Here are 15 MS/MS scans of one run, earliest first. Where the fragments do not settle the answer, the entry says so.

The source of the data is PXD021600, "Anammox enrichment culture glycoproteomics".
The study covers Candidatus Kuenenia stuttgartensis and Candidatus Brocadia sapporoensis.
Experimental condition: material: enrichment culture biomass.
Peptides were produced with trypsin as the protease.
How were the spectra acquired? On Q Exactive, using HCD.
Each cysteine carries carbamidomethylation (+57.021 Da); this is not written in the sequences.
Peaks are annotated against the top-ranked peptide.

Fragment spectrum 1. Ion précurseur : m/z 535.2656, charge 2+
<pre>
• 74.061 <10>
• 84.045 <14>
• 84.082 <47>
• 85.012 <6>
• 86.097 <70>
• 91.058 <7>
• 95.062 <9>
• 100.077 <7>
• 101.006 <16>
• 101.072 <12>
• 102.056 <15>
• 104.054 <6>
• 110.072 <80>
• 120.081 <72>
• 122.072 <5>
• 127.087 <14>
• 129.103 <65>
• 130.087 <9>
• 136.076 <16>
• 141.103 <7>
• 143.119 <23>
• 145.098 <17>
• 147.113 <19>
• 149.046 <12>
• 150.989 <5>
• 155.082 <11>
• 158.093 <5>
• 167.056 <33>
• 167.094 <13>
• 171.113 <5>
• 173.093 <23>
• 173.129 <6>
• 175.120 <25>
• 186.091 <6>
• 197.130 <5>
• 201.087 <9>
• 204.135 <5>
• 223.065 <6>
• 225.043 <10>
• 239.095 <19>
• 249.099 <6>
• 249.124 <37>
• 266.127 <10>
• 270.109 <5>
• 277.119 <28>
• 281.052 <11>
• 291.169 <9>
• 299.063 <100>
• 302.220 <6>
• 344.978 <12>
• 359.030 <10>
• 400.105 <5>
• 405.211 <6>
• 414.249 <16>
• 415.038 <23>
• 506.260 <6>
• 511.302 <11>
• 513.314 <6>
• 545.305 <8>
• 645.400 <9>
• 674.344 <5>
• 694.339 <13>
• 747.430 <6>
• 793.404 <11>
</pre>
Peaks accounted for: {"147.113": "y1", "204.135": "y2", "291.169": "y3", "405.211": "y4", "506.260": "y5", "694.339": "y7", "793.404": "y8", "277.119": "b2", "129.103": "y1-H2O", "130.087": "y1-NH3", "249.124": "a2", "74.061": "imm. T", "84.045": "imm. E-H2O", "84.082": "imm. K-NH3", "102.056": "imm. E", "120.081": "imm. F"}
Match: FEVSTTNSGK
Match probability: 0.95
Other contenders: none found
Observed mass: 1068.517 Da; Order taken from the database: F1-E2, S4-T5

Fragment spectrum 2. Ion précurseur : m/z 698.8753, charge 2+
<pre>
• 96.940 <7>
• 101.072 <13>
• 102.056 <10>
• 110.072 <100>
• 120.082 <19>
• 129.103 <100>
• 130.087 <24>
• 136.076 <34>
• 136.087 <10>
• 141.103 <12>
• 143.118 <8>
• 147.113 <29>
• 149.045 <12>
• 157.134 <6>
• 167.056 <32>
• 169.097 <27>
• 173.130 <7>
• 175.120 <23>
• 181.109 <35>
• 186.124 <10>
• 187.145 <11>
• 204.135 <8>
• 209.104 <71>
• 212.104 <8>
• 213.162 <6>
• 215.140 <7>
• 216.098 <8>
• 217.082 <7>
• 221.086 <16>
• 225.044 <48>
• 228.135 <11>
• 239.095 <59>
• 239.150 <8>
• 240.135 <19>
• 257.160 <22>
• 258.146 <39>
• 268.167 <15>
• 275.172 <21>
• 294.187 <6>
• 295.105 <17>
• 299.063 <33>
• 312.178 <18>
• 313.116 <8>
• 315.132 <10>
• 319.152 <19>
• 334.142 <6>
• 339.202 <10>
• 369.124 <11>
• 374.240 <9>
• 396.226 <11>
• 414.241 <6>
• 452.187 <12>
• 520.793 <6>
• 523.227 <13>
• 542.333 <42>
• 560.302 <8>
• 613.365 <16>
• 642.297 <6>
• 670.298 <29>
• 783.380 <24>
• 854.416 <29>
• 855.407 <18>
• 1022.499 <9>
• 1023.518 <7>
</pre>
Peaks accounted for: {"147.113": "y1", "275.172": "y2", "374.240": "y3", "542.333": "y5", "613.365": "y6", "209.104": "b2", "452.187": "b4", "523.227": "b5", "670.298": "b6", "783.380": "b7", "854.416": "b8", "1022.499": "b10", "129.103": "y1-H2O", "130.087": "y1-NH3", "257.160": "y2-H2O", "258.146": "y2-NH3", "319.152": "b3-H2O", "181.109": "a2", "642.297": "a6", "141.103": "AP-CO internal", "169.097": "AP internal", "228.135": "VQ internal", "240.135": "APA internal", "268.167": "PAV internal", "315.132": "AQD internal", "334.142": "DAF internal", "339.202": "APAV internal", "396.226": "PAVQ internal", "101.072": "imm. Q", "110.072": "imm. H", "120.082": "imm. F"}
Match: HAQDAFIAPAVQK selected as M+1
Match probability: 0.99
Other contenders: none found
Observed mass: 1395.736 Da (M+1 peak); Order taken from the database: H1-A2, Q3-D4, P9-A10

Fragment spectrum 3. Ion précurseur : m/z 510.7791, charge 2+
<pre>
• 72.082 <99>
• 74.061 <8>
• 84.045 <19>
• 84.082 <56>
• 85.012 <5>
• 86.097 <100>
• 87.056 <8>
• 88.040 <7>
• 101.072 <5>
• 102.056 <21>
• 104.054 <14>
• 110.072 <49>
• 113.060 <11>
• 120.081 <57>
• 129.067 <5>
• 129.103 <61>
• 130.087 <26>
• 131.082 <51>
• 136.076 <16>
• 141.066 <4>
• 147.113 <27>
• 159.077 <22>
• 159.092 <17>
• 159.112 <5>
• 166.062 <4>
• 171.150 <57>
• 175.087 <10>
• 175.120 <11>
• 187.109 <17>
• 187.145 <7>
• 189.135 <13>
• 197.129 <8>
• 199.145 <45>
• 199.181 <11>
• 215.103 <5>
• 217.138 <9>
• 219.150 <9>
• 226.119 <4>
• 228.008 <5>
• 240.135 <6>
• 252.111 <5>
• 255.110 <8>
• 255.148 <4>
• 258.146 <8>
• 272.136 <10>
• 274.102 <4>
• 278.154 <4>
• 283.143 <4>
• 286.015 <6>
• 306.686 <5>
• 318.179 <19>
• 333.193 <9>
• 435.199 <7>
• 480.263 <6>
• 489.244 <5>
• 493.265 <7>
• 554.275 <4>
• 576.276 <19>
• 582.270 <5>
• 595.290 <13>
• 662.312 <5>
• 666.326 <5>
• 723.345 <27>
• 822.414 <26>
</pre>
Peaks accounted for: {"189.135": "y1", "318.179": "y2", "489.244": "y4", "576.276": "y5", "723.345": "y6", "822.414": "y7", "199.145": "b2", "171.150": "a2", "72.082": "imm. V", "84.045": "imm. E-H2O", "87.056": "imm. N", "102.056": "imm. E", "120.081": "imm. F"}
Match: VVVFSGNER(+14.02)
Match probability: 0.50
Other contenders: VVVFSGNE(+14.02)R (prob. 0.40)
These differ only in where the modification sits.
Observed mass: 1019.544 Da

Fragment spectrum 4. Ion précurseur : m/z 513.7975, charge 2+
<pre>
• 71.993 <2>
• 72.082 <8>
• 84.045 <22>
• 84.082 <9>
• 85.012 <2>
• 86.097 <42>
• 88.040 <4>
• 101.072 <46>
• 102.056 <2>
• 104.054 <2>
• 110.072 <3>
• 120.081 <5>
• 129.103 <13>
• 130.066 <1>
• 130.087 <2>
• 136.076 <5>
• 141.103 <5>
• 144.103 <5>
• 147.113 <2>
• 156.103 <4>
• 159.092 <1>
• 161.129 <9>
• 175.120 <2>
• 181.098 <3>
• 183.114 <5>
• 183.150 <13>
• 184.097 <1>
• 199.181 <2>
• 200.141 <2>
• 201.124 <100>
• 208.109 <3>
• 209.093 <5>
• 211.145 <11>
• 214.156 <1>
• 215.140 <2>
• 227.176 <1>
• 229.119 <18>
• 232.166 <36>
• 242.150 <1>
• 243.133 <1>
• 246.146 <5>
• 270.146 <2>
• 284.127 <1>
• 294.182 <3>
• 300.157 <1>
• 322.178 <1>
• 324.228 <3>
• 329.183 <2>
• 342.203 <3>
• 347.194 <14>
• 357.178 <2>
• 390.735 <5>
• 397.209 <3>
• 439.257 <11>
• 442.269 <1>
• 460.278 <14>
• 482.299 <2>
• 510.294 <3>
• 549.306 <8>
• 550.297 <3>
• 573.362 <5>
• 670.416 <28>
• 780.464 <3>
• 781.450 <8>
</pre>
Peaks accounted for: nothing assigned
Match: no peptide assigned
Observed mass: 1025.580 Da

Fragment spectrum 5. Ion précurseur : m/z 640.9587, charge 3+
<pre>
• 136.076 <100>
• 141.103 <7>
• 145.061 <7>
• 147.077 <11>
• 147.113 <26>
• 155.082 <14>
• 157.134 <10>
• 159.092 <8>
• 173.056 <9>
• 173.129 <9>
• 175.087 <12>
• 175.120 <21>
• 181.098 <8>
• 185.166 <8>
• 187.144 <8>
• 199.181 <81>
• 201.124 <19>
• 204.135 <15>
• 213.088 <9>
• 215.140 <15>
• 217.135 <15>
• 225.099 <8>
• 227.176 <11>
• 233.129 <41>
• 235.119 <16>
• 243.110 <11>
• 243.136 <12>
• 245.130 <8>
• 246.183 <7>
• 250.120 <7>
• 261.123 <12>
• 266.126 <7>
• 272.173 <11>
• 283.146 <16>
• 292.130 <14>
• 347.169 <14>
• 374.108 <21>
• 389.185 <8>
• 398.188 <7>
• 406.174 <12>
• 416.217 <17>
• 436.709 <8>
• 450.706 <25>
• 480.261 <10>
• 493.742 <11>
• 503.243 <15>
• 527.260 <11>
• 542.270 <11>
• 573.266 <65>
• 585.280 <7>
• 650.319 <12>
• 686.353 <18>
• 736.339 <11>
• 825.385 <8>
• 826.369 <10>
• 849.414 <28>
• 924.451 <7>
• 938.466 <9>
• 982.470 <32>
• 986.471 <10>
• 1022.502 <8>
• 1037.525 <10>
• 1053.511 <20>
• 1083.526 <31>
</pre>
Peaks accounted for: {"175.120": "y1", "347.169": "y3", "573.266": "y5", "686.353": "y6", "849.414": "y7", "986.471": "y8", "493.742": "y8++", "1083.526": "y9", "542.270": "y9++", "173.056": "b2", "736.339": "y12-NH3++", "145.061": "a2", "389.185": "PYQ internal", "406.174": "YQN internal", "136.076": "imm. Y"}
Match: GDPYQNYPHYIPEGS(+27.99)R
Match probability: 0.85
Other contenders: none of these (prob. 0.15)
Observed mass: 1919.854 Da; Order taken from the database: G1-D2, P3-Y7, P12-E13, G14-S15

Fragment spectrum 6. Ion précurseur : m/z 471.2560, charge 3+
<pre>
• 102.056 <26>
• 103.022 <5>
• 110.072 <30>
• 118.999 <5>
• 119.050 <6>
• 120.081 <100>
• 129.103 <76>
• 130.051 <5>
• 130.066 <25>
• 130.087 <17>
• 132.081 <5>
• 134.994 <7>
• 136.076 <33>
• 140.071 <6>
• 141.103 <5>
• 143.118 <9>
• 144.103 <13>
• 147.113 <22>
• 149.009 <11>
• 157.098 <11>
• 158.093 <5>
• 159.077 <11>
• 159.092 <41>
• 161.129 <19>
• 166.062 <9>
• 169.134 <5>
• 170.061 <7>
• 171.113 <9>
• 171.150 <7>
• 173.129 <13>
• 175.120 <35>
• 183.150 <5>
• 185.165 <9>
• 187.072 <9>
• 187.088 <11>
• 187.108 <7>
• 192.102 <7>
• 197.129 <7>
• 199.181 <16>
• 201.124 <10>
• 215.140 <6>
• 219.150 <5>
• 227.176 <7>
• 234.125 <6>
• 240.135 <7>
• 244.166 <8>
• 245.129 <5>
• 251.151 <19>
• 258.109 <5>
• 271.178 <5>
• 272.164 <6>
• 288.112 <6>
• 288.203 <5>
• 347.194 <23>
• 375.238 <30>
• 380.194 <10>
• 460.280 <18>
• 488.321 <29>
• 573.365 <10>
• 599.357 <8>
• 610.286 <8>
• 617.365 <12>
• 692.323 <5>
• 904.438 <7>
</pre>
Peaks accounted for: {"147.113": "y1", "347.194": "y3", "460.280": "y4", "573.365": "y5", "692.323": "b6", "129.103": "y1-H2O", "130.087": "y1-NH3", "272.164": "y2-H2O", "102.056": "imm. E", "120.081": "imm. F"}
Match: FKTGEEFLIGE(+14.02)K
Match probability: 0.40
Other contenders: none of these (prob. 0.60)
Observed mass: 1410.746 Da

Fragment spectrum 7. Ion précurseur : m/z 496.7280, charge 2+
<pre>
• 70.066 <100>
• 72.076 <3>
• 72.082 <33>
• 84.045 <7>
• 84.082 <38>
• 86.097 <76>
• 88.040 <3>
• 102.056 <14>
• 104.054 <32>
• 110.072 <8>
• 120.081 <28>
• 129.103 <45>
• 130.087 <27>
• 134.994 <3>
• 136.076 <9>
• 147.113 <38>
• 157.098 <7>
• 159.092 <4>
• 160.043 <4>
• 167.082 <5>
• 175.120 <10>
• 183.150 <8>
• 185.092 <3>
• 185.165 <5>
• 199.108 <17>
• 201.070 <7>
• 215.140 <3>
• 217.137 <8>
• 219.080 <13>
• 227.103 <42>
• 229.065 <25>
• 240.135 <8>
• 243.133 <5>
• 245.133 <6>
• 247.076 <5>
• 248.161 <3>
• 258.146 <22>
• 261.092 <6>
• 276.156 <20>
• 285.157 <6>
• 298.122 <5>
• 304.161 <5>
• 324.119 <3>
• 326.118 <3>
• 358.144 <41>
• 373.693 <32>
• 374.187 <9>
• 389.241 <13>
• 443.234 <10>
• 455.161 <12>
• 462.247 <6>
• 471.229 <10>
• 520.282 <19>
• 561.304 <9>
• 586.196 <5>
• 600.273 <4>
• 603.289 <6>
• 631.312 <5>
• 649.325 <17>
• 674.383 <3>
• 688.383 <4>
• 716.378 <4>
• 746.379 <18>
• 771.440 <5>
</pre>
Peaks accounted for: {"147.113": "y1", "276.156": "y2", "389.241": "y3", "520.282": "y4", "649.325": "y5", "746.379": "y6", "373.693": "y6++", "160.043": "b1", "247.076": "b2", "129.103": "y1-H2O", "130.087": "y1-NH3", "258.146": "y2-H2O", "631.312": "y5-H2O", "229.065": "b2-H2O", "326.118": "b3-H2O", "455.161": "b4-H2O", "219.080": "a2", "157.098": "SP-CO internal", "167.082": "SP-H2O internal", "185.092": "SP internal", "199.108": "PE-CO internal", "215.140": "IE-CO internal", "217.137": "MI-CO internal", "227.103": "PE internal", "243.133": "IE internal", "245.133": "MI internal", "261.092": "EM internal", "358.144": "PEM internal", "471.229": "PEMI internal", "600.273": "PEMIE internal", "70.066": "imm. P", "84.045": "imm. E-H2O", "84.082": "imm. K-NH3", "86.097": "imm. L/I", "102.056": "imm. E", "104.054": "imm. M"}
Match: (+27.99)-MSPEMIEK
Match probability: 0.80
Other contenders: MS(+27.99)PEMIEK (prob. 0.05); none of these (prob. 0.15)
These differ only in where the modification sits.
Observed mass: 991.441 Da

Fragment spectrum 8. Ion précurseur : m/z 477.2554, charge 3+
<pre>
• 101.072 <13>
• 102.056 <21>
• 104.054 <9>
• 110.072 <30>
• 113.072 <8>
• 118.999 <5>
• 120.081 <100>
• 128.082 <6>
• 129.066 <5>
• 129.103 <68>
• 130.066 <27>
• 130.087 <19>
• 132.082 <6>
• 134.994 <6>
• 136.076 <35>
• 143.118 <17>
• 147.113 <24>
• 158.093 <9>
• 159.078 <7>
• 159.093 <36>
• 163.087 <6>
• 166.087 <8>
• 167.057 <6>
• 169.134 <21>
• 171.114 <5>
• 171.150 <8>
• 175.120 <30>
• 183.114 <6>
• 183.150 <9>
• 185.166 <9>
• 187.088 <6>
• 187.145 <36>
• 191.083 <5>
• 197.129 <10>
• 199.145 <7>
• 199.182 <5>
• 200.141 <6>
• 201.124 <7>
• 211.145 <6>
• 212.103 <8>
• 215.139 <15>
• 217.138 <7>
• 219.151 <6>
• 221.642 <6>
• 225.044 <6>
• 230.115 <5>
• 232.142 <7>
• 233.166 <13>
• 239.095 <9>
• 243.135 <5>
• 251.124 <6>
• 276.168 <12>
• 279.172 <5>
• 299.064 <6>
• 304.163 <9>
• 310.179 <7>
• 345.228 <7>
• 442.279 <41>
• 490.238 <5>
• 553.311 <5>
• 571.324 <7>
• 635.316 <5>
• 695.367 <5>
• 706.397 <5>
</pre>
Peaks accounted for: {"175.120": "y1", "232.142": "y2", "345.228": "y3", "442.279": "y4", "221.642": "y4++", "571.324": "y5", "215.139": "b2", "158.093": "y1-NH3", "553.311": "y5-H2O", "197.129": "b2-H2O", "187.145": "a2", "212.103": "TGA-H2O internal", "230.115": "TGA internal", "101.072": "imm. Q", "102.056": "imm. E", "159.093": "imm. W"}
Match: TIQTGATWEPLGR
Match probability: 0.99
Other contenders: none found
Observed mass: 1428.744 Da; Order taken from the database: T1-I2, Q3-W8

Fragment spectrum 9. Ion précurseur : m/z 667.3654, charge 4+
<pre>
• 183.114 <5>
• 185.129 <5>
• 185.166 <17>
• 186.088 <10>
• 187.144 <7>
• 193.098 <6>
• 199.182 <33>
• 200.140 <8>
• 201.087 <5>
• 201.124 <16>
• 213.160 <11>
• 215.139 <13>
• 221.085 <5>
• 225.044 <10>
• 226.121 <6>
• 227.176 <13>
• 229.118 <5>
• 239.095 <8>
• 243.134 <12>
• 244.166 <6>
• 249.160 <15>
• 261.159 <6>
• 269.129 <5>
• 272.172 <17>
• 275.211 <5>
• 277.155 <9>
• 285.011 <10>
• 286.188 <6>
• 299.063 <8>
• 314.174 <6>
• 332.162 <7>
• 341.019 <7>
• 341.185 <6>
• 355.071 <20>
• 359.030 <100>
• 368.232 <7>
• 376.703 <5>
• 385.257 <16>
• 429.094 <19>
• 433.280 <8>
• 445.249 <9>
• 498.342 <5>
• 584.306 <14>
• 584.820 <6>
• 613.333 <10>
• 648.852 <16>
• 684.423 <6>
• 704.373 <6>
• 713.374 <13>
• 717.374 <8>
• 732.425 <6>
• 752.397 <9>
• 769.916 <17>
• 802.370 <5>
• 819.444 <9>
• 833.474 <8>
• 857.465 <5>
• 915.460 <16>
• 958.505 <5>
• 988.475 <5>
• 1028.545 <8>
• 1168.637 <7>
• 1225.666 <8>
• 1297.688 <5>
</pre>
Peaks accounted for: {"275.211": "y2", "433.280": "y4", "732.425": "y7", "833.474": "y8", "1168.637": "y11", "584.820": "y11++", "1225.666": "y12", "613.333": "y12++", "648.852": "y13++", "713.374": "y14++", "769.916": "y15++", "819.444": "y16++", "227.176": "b2", "584.306": "b6", "752.397": "b8", "915.460": "b9", "1028.545": "b10", "704.373": "y14-H2O++", "958.505": "b19-H2O++", "199.182": "a2", "226.121": "AGP internal", "314.174": "LEA internal", "332.162": "PAY internal", "445.249": "PAYI internal"}
Match: IIGDGQPAYIVLEAGPTHTGLESAKK selected as M+1
Match probability: 0.99
Other contenders: none found
Observed mass: 2665.432 Da (M+1 peak); Order taken from the database: G3-Q6, P7-A8, P16-H18, G20-E22, S23-A24

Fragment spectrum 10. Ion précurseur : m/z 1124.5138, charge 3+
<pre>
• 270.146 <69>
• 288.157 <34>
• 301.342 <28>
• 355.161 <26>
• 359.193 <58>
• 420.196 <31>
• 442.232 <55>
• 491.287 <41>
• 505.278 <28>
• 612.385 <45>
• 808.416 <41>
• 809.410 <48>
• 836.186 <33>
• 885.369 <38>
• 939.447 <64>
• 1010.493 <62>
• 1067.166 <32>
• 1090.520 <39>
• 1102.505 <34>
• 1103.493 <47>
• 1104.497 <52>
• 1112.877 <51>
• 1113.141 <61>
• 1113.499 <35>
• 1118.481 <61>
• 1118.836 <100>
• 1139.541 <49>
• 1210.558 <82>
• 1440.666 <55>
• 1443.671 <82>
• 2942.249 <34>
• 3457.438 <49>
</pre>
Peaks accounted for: {"491.287": "y4", "808.416": "y7", "939.447": "y8", "1010.493": "y9", "1139.541": "y10", "1210.558": "y11", "1440.666": "y13", "288.157": "b3", "359.193": "b4", "1443.671": "b14", "270.146": "b3-H2O", "442.232": "b5-H2O"}
Match: SSIATVLETSHDSDVEEETEAEAMTSESKEK selected as M+2
Match probability: 0.90
Other contenders: none found
Observed mass: 3370.520 Da (M+2 peak); Order taken from the database: S1-I3, T5-D14, V15-E18, T19-E20, T25-E27, S28-K31

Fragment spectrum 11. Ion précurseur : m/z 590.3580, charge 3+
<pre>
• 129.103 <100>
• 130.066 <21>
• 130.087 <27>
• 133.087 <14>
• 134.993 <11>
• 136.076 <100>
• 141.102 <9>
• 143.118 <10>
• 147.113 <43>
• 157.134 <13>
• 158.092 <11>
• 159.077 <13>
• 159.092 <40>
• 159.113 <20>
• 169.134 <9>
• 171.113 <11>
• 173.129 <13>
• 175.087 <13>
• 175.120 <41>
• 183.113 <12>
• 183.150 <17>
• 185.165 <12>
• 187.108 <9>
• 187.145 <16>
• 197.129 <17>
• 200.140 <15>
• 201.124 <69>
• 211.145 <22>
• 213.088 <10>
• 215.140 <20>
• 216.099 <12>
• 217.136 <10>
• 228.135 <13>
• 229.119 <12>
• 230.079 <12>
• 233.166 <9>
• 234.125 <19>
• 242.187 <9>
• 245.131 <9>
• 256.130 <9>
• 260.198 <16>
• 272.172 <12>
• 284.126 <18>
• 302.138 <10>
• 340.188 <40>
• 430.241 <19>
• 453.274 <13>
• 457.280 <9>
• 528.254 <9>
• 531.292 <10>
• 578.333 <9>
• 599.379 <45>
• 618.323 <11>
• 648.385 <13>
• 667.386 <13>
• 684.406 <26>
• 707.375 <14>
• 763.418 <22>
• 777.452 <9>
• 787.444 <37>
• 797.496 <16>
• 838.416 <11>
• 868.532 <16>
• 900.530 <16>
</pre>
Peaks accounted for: {"147.113": "y1", "260.198": "y2", "599.379": "y5", "787.444": "y7", "900.530": "y8", "242.187": "b2", "457.280": "b4", "684.406": "b6", "797.496": "b7", "868.532": "b8", "129.103": "y1-H2O", "130.087": "y1-NH3", "667.386": "b6-NH3", "340.188": "PLE internal", "453.274": "PLEI internal"}
Match: KLSQLNLAIGMPLEIK selected as M+1
Match probability: 0.99
Other contenders: none found
Observed mass: 1768.052 Da (M+1 peak); Order taken from the database: K1-L2, S3-Q4, L5-N6, G10-M11, P12-E14

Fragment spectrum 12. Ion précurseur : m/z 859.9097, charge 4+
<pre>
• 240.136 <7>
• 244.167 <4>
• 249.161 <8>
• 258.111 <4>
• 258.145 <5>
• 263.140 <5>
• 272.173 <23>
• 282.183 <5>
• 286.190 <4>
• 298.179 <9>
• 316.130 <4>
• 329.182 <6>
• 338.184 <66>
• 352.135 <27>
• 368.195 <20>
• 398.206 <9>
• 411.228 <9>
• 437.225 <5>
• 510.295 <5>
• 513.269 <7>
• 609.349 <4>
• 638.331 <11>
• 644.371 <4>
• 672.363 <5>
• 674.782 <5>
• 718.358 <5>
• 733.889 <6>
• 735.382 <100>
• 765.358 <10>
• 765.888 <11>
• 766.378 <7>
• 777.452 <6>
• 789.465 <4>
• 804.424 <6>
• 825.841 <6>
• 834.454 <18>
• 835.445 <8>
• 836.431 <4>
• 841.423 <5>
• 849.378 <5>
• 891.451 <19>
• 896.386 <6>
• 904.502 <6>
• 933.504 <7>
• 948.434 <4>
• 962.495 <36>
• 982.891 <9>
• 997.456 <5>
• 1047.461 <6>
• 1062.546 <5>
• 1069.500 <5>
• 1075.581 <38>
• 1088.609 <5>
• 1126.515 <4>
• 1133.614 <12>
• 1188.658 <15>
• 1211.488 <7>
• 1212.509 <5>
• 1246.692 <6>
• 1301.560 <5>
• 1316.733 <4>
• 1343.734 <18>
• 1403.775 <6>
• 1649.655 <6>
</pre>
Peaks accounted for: {"338.184": "y2", "638.331": "y5", "735.382": "y6", "368.195": "y6++", "834.454": "y7", "933.504": "y8", "1062.546": "y9", "1133.614": "y10", "1246.692": "y11", "1343.734": "y12", "672.363": "y12++", "352.135": "b3", "896.386": "b7", "1211.488": "b10", "674.782": "b11++", "1649.655": "b13", "982.891": "b15++", "1301.560": "b21++", "718.358": "y6-NH3", "240.136": "EK-H2O internal", "258.145": "EK internal", "282.183": "PLA internal", "316.130": "WE internal", "398.206": "PGKD internal", "411.228": "PLAE internal", "510.295": "PLAEV internal"}
Match: MGYIYHMEGEHWDWEKPLAEVVPGKDYR selected as M+1
Match probability: 0.99
Other contenders: none found
Observed mass: 3435.610 Da (M+1 peak); Order taken from the database: M1-Y3, I4-M7, E8-E10, W12-D13, W14-E15, G24-D26, Y27-R28

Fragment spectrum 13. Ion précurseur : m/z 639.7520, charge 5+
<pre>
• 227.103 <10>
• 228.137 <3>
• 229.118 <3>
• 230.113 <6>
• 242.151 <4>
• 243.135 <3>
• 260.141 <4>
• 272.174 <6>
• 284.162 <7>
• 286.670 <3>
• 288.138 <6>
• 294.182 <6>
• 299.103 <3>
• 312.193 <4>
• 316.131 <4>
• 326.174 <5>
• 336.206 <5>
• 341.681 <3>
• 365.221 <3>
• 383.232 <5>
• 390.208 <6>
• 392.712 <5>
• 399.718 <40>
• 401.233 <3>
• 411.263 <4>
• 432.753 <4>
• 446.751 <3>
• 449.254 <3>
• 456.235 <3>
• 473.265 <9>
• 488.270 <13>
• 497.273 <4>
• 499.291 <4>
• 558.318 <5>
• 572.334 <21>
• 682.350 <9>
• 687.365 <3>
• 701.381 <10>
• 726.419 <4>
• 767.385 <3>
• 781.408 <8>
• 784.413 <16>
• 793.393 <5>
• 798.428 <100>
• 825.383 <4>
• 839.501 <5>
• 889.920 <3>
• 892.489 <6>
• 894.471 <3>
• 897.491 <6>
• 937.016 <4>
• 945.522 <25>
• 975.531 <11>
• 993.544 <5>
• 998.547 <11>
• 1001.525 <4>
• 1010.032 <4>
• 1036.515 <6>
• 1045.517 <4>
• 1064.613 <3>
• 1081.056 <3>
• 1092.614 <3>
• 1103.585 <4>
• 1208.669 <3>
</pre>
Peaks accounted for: {"892.489": "y7", "229.118": "y2-NH3", "767.385": "b14-NH3++"}
Match: RMTEQHLINALGGESQVPINLLFISWQV selected as M+1
Match probability: 0.25
Other contenders: none of these (prob. 0.75)
Observed mass: 3193.724 Da (M+1 peak)

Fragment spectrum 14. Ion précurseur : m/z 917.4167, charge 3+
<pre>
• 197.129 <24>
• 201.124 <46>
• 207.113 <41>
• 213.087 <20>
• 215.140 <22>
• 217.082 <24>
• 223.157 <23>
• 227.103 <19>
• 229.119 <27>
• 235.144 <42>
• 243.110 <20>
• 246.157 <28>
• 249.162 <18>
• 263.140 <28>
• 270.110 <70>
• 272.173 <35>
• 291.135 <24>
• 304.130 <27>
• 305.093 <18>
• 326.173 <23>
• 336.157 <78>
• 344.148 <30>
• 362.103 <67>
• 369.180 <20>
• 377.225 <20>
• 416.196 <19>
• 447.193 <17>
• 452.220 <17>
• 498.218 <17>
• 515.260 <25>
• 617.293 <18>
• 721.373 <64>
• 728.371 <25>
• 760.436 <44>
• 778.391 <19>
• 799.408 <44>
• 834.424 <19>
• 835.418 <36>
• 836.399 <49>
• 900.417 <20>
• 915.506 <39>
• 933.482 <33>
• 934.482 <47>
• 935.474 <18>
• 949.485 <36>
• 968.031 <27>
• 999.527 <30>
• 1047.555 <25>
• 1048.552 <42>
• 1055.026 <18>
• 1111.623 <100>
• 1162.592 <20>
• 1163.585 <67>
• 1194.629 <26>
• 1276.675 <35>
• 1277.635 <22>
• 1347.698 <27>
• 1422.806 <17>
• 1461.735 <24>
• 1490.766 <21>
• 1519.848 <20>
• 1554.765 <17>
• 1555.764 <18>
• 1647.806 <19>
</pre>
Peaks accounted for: {"721.373": "y6", "836.399": "y7", "949.485": "y8", "1048.552": "y9", "1163.585": "y10", "1276.675": "y11", "1347.698": "y12", "1461.735": "y13", "1647.806": "y14", "336.157": "b3", "305.093": "CSG internal"}
Match: TAYVACSGCMWNAIDVIDTGRMEK selected as M+2
Match probability: 0.90
Other contenders: none found
Observed mass: 2749.228 Da (M+2 peak); Order taken from the database: T1-Y3, V4-M10, T19-K24

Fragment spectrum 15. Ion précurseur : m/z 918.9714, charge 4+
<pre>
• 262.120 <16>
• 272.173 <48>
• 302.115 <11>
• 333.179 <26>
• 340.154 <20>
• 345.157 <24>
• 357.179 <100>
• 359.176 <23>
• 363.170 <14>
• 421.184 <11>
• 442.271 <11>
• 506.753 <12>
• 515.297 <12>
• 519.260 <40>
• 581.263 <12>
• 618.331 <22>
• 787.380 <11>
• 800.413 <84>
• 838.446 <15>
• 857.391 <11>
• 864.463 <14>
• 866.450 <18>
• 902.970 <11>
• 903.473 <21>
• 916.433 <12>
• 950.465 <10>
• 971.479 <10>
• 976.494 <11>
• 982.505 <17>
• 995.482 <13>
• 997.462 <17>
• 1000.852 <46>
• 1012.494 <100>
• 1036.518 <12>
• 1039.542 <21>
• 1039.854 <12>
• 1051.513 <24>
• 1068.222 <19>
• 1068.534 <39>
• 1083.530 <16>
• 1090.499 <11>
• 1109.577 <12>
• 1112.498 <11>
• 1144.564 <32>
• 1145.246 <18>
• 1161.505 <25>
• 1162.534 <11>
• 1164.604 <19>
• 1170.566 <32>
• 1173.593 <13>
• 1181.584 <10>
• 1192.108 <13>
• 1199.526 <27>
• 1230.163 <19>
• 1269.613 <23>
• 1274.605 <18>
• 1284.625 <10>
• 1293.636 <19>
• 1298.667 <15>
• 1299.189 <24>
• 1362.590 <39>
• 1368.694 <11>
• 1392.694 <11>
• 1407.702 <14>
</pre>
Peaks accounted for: {"333.179": "y3", "519.260": "y4", "618.331": "y5", "864.463": "y7", "1036.518": "y9", "838.446": "y14++", "902.970": "y15++", "1109.577": "y19++", "1173.593": "y20++", "1230.163": "y21++", "1298.667": "y22++", "1000.852": "y26+++", "1068.222": "y28+++", "357.179": "b3", "1164.604": "y20-H2O++", "340.154": "b3-NH3", "903.473": "y15++ M+1"}
Match: LQDISDGPSYHIQGLKDEQREIIGDFVVWDAK selected as M+1
Match probability: 0.90
Other contenders: none found
Observed mass: 3671.856 Da (M+1 peak); Order taken from the database: L1-D3, S5-D6, G7-Y10, G14-D17, Q19-I23, G24-D25, F26-V27, D30-K32